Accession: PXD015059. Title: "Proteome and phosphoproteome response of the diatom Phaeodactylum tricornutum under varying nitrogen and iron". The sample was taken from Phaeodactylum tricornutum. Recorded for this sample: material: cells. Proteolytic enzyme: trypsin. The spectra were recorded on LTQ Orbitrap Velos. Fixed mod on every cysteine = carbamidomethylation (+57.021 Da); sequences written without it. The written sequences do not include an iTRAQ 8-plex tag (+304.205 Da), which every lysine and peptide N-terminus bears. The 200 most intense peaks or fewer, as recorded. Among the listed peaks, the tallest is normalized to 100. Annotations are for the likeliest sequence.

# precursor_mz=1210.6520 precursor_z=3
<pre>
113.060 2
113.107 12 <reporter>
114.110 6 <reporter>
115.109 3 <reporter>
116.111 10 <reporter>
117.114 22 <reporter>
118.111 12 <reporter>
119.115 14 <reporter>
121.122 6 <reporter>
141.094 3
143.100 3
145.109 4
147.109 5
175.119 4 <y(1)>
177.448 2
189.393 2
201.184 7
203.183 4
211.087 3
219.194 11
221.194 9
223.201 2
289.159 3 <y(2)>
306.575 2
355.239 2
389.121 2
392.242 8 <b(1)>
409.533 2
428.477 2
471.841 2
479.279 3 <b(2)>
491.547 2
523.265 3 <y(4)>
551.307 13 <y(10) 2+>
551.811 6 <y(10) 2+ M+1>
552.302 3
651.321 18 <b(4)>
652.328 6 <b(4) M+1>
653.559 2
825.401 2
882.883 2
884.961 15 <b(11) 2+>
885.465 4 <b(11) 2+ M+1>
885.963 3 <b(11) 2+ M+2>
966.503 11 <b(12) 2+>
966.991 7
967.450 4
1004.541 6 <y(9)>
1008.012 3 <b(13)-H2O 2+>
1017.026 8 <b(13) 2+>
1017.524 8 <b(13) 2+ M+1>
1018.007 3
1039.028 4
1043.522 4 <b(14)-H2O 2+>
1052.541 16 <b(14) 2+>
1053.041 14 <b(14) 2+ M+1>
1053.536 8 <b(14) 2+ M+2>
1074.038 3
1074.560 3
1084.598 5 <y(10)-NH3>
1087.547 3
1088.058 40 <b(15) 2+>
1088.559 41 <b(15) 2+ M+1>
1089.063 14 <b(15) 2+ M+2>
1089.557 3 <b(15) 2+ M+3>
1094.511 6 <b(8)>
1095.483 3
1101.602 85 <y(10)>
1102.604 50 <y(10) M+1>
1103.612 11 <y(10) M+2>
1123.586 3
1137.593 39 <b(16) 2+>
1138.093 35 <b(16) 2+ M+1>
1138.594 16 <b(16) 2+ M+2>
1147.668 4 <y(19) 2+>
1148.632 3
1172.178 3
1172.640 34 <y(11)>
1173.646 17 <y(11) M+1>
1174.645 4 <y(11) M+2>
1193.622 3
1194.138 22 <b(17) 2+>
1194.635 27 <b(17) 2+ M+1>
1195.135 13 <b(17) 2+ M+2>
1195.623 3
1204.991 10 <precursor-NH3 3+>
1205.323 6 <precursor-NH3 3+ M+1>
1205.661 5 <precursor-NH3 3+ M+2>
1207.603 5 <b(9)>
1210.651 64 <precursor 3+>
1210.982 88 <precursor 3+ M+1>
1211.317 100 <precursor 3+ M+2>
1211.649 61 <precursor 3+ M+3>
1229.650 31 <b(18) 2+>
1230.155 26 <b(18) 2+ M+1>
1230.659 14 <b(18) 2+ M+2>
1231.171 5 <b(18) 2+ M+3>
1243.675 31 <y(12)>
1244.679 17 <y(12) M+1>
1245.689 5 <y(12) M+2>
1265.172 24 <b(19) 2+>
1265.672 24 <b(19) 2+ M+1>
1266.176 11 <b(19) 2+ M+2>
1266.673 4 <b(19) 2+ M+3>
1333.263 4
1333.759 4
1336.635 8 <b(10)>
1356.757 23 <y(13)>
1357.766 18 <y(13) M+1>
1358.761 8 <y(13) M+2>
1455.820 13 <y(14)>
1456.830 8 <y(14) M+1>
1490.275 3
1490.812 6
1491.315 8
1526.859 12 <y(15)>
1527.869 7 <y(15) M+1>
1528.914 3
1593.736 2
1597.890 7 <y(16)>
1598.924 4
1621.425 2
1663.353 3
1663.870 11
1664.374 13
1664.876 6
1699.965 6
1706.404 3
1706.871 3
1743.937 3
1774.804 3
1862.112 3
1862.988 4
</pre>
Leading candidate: SSGDWEGALEKYTAAVLAAPPSALLYANR (prob. 99%)
Theoretical neutral mass: 3628.9351 Da; Explained intensity: 86%; Source protein: Uncharacterized protein (PTTT1_LOCUS416, A0A8J9SWS6); Organism: Phaeodactylum tricornutum; Residues whose order the peaks leave open: G3-D4, W5-A8, P21-L25, Y26-A27